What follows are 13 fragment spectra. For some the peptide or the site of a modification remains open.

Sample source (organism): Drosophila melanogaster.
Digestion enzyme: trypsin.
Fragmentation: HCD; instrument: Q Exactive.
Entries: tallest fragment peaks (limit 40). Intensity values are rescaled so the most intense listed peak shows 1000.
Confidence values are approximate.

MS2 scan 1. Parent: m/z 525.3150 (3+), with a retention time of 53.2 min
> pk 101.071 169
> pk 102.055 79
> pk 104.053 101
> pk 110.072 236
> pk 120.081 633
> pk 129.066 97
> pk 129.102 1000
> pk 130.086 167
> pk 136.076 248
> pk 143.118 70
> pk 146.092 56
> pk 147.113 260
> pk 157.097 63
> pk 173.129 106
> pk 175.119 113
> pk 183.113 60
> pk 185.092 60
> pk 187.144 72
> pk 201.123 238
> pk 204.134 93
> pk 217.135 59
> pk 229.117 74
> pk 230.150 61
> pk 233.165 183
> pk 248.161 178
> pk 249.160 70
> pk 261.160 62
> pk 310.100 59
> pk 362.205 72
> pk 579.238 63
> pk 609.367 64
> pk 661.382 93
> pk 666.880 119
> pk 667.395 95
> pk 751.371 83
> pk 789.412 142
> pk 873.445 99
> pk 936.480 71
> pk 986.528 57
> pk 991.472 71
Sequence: LKDLYIRPN[Deamidated]IVTK
Probability correct: 75%
Lower-ranked matches: none found
Observed mass: 1572.923 Da
Fragment assignments: 147.113 (y1); 248.161 (y2); 609.367 (y10(2+)); 666.880 (y11(2+)); 129.102 (y1-H2O); 130.086 (y1-NH3); 230.150 (y2-H2O); 136.076 (imm Y)

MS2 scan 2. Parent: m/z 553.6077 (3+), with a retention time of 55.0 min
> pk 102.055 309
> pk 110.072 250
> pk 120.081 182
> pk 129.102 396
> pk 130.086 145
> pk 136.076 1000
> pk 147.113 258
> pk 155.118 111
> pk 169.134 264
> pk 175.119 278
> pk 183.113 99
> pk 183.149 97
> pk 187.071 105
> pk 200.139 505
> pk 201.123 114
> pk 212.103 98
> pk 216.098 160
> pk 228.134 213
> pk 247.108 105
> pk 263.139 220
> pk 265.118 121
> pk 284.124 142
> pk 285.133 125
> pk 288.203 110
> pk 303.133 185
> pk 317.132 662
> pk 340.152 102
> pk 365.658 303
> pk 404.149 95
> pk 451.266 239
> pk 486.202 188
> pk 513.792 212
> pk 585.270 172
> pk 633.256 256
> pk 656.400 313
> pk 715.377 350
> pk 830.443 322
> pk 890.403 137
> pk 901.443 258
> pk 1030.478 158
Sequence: NISQSVEGEYTYLR
Probability correct: 80%
Lower-ranked matches: none found
Observed mass: 1657.801 Da
Fragment assignments: 175.119 (y1); 288.203 (y2); 451.266 (y3); 715.377 (y5); 901.443 (y7); 1030.478 (y8); 228.134 (b2); 200.139 (a2); 102.055 (imm E); 136.076 (imm Y)

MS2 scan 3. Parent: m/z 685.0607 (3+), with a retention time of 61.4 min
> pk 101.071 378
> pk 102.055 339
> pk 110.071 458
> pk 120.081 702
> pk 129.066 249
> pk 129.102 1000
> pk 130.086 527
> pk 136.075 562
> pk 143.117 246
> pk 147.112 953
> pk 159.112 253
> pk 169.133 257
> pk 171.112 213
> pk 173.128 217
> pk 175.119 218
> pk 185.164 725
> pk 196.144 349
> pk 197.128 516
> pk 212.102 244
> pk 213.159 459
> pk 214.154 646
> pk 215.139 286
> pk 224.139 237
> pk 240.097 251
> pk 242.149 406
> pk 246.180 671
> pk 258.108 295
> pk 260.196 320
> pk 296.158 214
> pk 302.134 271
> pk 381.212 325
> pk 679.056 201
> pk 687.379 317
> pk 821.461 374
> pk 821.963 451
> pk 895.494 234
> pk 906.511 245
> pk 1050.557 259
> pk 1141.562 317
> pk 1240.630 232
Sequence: QLAVSDVAVLTRPVAATDVK
Probability correct: 60%
Lower-ranked matches: none found
Observed mass: 2052.160 Da
Fragment assignments: 147.112 (y1); 246.180 (y2); 821.461 (y16(2+)); 906.511 (y18(2+)); 242.149 (b2); 129.102 (y1-H2O); 130.086 (y1-NH3); 224.139 (b2-H2O); 296.158 (b3-NH3); 895.494 (b18-H2O(2+)); 101.071 (a1); 214.154 (a2); 679.056 (p-H2O(3+)); 302.134 (int(VSD)); 821.963 (y16(2+)+i)

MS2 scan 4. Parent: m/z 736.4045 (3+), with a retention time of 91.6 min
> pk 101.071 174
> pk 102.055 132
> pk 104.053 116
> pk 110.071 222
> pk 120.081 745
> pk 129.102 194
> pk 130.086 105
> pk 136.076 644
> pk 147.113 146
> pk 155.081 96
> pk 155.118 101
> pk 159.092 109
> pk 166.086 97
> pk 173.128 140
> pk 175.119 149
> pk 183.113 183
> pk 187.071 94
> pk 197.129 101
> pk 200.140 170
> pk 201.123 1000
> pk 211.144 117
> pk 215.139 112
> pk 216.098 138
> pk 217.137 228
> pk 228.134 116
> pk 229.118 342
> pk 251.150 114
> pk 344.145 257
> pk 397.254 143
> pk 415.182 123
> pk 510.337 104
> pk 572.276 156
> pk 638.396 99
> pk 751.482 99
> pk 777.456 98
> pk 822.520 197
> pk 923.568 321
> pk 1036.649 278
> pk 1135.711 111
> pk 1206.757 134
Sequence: N[Deamidated]LDALTNEEAVLTALQLHLK
Probability correct: 95%
Lower-ranked matches: none found
Backbone bonds with an ion: 13 of 19
Observed mass: 2206.192 Da
Fragment assignments: 147.113 (y1); 397.254 (y3); 510.337 (y4); 638.396 (y5); 751.482 (y6); 822.520 (y7); 923.568 (y8); 1036.649 (y9); 1135.711 (y10); 1206.757 (y11); 229.118 (b2); 344.145 (b3); 415.182 (b4); 129.102 (y1-H2O); 130.086 (y1-NH3); 201.123 (a2); 187.071 (int(DA)); 197.129 (int(LT-H2O)); 215.139 (int(LT)); 216.098 (int(TN)); 251.150 (int(LH)); 101.071 (imm Q); 102.055 (imm E); 110.071 (imm H)

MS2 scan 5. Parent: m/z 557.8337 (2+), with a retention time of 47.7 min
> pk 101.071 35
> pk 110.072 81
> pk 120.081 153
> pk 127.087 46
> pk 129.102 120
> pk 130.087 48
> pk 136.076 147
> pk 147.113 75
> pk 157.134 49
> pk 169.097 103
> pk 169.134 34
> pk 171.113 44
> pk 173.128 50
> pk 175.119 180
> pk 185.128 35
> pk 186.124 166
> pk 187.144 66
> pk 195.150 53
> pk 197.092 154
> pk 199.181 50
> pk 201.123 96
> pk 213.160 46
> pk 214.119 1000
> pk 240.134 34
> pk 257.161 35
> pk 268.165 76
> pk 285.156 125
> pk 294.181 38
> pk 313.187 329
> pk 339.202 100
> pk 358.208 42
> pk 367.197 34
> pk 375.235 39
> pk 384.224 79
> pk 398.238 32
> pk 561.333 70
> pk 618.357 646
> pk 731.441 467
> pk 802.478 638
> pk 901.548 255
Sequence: VNVAIGSVTVR
Probability correct: 99%
Lower-ranked matches: none found
Backbone bonds with an ion: 7 of 10
Observed mass: 1113.653 Da
Fragment assignments: 175.119 (y1); 375.235 (y3); 561.333 (y5); 618.357 (y6); 731.441 (y7); 802.478 (y8); 901.548 (y9); 214.119 (b2); 313.187 (b3); 384.224 (b4); 257.161 (y2-NH3); 358.208 (y3-NH3); 197.092 (b2-NH3); 367.197 (b4-NH3); 186.124 (a2); 157.134 (int(AI-CO)); 171.113 (int(VA)); 173.128 (int(VT-CO)); 185.128 (int(AI)); 201.123 (int(VT)); 285.156 (int(NVA)); 398.238 (int(NVAI))

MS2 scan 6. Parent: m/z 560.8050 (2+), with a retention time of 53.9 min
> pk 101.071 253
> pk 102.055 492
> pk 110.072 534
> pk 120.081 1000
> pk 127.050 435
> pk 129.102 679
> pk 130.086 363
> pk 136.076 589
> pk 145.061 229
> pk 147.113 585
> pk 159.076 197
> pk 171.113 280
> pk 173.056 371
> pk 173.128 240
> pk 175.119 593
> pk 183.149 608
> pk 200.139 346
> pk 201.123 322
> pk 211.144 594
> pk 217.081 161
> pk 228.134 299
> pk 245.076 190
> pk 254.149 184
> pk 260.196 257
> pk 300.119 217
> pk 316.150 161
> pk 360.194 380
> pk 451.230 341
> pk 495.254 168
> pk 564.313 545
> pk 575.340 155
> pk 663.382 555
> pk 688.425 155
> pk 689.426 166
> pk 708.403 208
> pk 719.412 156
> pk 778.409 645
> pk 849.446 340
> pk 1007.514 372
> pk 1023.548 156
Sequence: LGTADVIFER
Probability correct: 99%
Lower-ranked matches: none found
Backbone bonds with an ion: 8 of 9
Protein's organism: Drosophila melanogaster
Observed mass: 1119.595 Da
Fragment assignments: 175.119 (y1); 451.230 (y3); 564.313 (y4); 663.382 (y5); 778.409 (y6); 849.446 (y7); 1007.514 (y9); 171.113 (b2); 495.254 (y9-H2O(2+)); 254.149 (b3-H2O); 102.055 (imm E); 120.081 (imm F)

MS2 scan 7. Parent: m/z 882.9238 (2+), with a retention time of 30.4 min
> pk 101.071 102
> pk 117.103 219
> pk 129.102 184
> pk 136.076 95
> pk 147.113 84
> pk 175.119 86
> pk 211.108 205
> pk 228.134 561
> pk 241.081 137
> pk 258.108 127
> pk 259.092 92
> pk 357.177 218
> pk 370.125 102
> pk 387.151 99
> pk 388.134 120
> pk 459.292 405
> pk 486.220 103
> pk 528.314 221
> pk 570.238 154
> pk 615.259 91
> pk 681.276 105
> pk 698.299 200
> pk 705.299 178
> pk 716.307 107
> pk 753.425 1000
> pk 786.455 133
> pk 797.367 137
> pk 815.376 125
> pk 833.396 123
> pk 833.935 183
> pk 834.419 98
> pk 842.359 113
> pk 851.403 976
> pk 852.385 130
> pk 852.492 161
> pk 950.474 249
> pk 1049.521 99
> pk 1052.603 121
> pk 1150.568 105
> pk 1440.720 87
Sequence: VQEEETVVPQS[Phospho]PSKK
Probability correct: 98%
Lower-ranked matches: none found
Backbone bonds with an ion: 10 of 14
Protein's organism: Drosophila melanogaster
Observed mass: 1763.833 Da
Fragment assignments: 147.113 (y1); 459.292 (y4); 851.403 (y7); 950.474 (y8); 1049.521 (y9); 1150.568 (y10); 833.396 (y14(2+)); 228.134 (b2); 357.177 (b3); 486.220 (b4); 615.259 (b5); 716.307 (b6); 815.376 (b7); 129.102 (y1-H2O); 528.314 (y5-H3PO4); 753.425 (y7-H3PO4); 852.492 (y8-H3PO4); 1052.603 (y10-H3PO4); 211.108 (b2-NH3); 698.299 (b6-H2O); 797.367 (b7-H2O); 833.935 (p-H3PO4(2+)); 241.081 (int(EE-H2O)); 258.108 (int(QE)); 259.092 (int(EE)); 370.125 (int(EEE-H2O)); 387.151 (int(QEE)); 388.134 (int(EEE)); 705.299 (int(PQS[Phospho]PSK)); 101.071 (imm Q)

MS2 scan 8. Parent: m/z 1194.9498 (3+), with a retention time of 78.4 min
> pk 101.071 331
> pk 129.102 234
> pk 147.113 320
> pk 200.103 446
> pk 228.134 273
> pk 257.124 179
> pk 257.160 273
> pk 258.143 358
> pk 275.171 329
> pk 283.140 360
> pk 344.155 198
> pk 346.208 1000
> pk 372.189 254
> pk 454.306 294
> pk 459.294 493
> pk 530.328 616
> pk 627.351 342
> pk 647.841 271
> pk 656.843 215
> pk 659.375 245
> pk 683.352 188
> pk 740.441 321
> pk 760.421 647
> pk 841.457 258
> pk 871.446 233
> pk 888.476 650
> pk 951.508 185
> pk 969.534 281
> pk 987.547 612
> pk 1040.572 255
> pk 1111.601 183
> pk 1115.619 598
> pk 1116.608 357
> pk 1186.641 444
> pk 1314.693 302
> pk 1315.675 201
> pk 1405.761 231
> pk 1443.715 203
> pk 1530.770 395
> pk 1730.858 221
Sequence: VALSQQLTQAANSAVQATAAQSEQAQVQTEALAQK
Probability correct: 99%
Lower-ranked matches: none found
Backbone bonds with an ion: 18 of 34
Protein's organism: Drosophila melanogaster
Observed mass: 3581.828 Da
Fragment assignments: 147.113 (y1); 275.171 (y2); 346.208 (y3); 459.294 (y4); 530.328 (y5); 659.375 (y6); 760.421 (y7); 888.476 (y8); 987.547 (y9); 1115.619 (y10); 1186.641 (y11); 1314.693 (y12); 1530.770 (y14); 627.351 (b6); 740.441 (b7); 969.534 (b9); 1040.572 (b10); 1111.601 (b11); 129.102 (y1-H2O); 258.143 (y2-NH3); 257.160 (y5-NH3(2+)); 871.446 (y8-NH3); 200.103 (int(QA)); 228.134 (int(VQ)); 257.124 (int(QQ)); 344.155 (int(SQQ)); 372.189 (int(TQAA)); 101.071 (imm Q)

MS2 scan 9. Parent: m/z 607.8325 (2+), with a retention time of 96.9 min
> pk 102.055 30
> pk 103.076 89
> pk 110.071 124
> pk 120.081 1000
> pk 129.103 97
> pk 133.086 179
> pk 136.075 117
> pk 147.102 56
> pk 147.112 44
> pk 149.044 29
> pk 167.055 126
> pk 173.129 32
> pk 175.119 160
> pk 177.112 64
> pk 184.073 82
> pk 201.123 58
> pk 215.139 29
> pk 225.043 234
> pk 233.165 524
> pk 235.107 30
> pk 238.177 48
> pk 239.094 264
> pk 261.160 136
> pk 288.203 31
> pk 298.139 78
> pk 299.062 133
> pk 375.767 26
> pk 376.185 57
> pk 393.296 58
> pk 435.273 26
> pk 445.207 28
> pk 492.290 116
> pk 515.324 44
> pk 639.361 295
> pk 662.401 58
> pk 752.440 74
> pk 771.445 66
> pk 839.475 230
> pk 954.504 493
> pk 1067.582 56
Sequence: FLDSIFGFLR
Probability correct: 99%
Lower-ranked matches: none found
Backbone bonds with an ion: 9 of 9
Protein's organism: Drosophila melanogaster
Observed mass: 1213.650 Da
Fragment assignments: 175.119 (y1); 288.203 (y2); 435.273 (y3); 492.290 (y4); 639.361 (y5); 752.440 (y6); 839.475 (y7); 954.504 (y8); 1067.582 (y9); 261.160 (b2); 376.185 (b3); 445.207 (b4-H2O); 233.165 (a2); 173.129 (int(SI-CO)); 201.123 (int(SI)); 120.081 (imm F)

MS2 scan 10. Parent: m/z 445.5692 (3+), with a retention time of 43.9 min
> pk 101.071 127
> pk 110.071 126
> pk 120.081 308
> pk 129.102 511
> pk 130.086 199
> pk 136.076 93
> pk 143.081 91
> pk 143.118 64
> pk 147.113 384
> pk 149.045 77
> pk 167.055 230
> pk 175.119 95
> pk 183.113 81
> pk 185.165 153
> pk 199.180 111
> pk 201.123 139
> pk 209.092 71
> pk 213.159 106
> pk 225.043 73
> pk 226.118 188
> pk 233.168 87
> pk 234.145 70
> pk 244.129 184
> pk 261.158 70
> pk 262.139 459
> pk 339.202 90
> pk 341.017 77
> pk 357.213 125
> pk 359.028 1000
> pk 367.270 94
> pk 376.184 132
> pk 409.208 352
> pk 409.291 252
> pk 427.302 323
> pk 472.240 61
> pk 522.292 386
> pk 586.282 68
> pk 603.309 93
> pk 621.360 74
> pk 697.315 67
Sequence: DKLN[Deamidated]NQVLFDK
Probability correct: 90%
Lower-ranked matches: DKLNN[Deamidated]QVLFDK (5%)
The peaks do not settle the modification site.
Backbone bonds with an ion: 9 of 10
Protein's organism: Drosophila melanogaster
Observed mass: 1333.686 Da
Fragment assignments (best match): 147.113 (y1); 262.139 (y2); 409.208 (y3); 522.292 (y4); 621.360 (y5); 244.129 (b2); 357.213 (b3); 472.240 (b4); 586.282 (b5); 129.102 (y1-H2O); 130.086 (y1-NH3); 226.118 (b2-H2O); 339.202 (b3-H2O); 697.315 (b6-NH3); 185.165 (int(VL-CO)); 213.159 (int(VL)); 261.158 (int(LF)); 376.184 (int(LFD)); 101.071 (imm Q); 120.081 (imm F)

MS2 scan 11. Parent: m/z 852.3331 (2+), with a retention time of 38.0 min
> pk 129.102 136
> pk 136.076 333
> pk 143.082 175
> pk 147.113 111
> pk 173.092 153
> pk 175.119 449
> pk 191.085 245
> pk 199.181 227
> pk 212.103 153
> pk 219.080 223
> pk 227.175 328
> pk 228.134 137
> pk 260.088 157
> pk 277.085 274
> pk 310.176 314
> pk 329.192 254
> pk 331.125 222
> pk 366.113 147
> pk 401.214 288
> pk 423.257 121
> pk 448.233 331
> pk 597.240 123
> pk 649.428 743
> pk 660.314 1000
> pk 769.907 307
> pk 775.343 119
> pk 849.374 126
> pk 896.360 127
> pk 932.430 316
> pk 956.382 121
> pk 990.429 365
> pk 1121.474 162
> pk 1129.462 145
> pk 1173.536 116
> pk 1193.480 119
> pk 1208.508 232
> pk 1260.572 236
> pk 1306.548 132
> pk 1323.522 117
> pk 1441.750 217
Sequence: SMM[Oxidation]ESMSQDPDMAAR as its M+1 isotope
Probability correct: 95%
Lower-ranked matches: none found
Backbone bonds with an ion: 9 of 14
Protein's organism: Drosophila melanogaster
Observed mass: 1702.652 Da (M+1 peak)
Fragment assignments: 175.119 (y1); 448.233 (y4); 660.314 (y6); 775.343 (y7); 990.429 (y9); 1121.474 (y10); 1208.508 (y11); 219.080 (b2); 366.113 (b3); 191.085 (a2); 331.125 (int(SQD))

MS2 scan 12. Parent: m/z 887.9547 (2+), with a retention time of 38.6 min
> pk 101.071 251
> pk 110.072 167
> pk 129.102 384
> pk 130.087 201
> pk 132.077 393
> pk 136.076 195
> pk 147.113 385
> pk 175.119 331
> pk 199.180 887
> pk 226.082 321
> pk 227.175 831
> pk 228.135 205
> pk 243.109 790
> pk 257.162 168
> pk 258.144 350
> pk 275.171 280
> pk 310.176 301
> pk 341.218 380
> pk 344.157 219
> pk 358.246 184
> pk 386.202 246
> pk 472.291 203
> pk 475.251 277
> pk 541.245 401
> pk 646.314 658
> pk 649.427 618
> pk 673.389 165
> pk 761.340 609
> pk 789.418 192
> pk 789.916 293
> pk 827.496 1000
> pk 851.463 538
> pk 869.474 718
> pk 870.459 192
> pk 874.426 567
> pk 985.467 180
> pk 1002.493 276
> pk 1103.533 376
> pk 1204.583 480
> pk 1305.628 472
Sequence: LLNQTTTQLDGNAEQK as its M+1 isotope
Probability correct: 99%
Lower-ranked matches: none found
Backbone bonds with an ion: 12 of 15
Protein's organism: Drosophila melanogaster
Observed mass: 1773.895 Da (M+1 peak)
Fragment assignments: 147.113 (y1); 275.171 (y2); 475.251 (y4); 646.314 (y6); 761.340 (y7); 874.426 (y8); 1002.493 (y9); 1103.533 (y10); 1204.583 (y11); 1305.628 (y12); 227.175 (b2); 341.218 (b3); 129.102 (y1-H2O); 130.087 (y1-NH3); 257.162 (y2-H2O); 258.144 (y2-NH3); 386.202 (y3-H2O); 199.180 (a2); 228.135 (int(LN)); 243.109 (int(NQ)); 344.157 (int(NQT)); 101.071 (imm Q)

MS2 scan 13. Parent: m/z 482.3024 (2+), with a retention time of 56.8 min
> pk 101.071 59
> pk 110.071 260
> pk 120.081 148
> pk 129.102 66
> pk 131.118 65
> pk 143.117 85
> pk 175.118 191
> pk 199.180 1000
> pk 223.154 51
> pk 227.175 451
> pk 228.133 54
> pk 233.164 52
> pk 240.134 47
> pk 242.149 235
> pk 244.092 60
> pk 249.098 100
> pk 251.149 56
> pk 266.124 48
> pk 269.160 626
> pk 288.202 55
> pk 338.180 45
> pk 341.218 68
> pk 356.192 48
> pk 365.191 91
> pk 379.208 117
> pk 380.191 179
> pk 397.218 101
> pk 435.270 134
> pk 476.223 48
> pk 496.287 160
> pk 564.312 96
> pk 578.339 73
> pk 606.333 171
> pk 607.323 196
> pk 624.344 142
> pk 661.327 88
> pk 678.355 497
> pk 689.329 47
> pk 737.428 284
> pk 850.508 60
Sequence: LLLQVQHI
Probability correct: 99%
Lower-ranked matches: none found
Backbone bonds with an ion: 6 of 7
Protein's organism: Drosophila melanogaster
Observed mass: 962.590 Da
Fragment assignments: 269.160 (y2); 397.218 (y3); 496.287 (y4); 624.344 (y5); 737.428 (y6); 850.508 (y7); 227.175 (b2); 251.149 (y2-H2O); 379.208 (y3-H2O); 380.191 (y3-NH3); 240.134 (y4-NH3(2+)); 607.323 (y5-NH3); 199.180 (a2); 228.133 (int(QV)); 242.149 (int(LQ)); 266.124 (int(QH)); 341.218 (int(LQV)); 356.192 (int(QVQ)); 365.191 (int(VQH)); 101.071 (imm Q); 110.071 (imm H)